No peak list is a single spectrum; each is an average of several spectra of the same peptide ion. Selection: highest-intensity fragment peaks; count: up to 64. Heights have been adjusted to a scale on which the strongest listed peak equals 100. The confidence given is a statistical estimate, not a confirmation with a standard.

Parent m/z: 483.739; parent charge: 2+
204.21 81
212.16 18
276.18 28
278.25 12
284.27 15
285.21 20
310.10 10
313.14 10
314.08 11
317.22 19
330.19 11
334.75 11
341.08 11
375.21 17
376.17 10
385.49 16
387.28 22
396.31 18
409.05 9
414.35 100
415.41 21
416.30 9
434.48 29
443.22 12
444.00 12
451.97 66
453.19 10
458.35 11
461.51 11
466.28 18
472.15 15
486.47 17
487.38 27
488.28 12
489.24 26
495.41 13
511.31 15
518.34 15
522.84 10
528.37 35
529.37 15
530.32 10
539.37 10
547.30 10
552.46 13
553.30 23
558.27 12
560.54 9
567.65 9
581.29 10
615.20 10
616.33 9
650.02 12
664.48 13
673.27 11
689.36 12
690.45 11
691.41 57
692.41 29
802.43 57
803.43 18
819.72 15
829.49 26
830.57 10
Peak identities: 204.21: y2, 317.22: y3, 414.35: y4, 528.37: y5, 691.41: y6, 276.18: b2, 553.30: b4, 511.31: y5-NH3, 802.43: b7-H2O or y7-NH3, 415.41: y4 isotope, 529.37: y5 isotope, 692.41: y6 isotope
Possible sequences: {"M(ox)QYNPLGK": "99%"}
Chemical formula: C42H67N11O13S
Explained intensity: 39%
Residues the ladder does not order: M1-Q2, G7-K8

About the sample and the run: Sample species: Escherichia coli. Ion dissociation was performed by HCD. The fragment scans are low resolution (about ±0.5 m/z).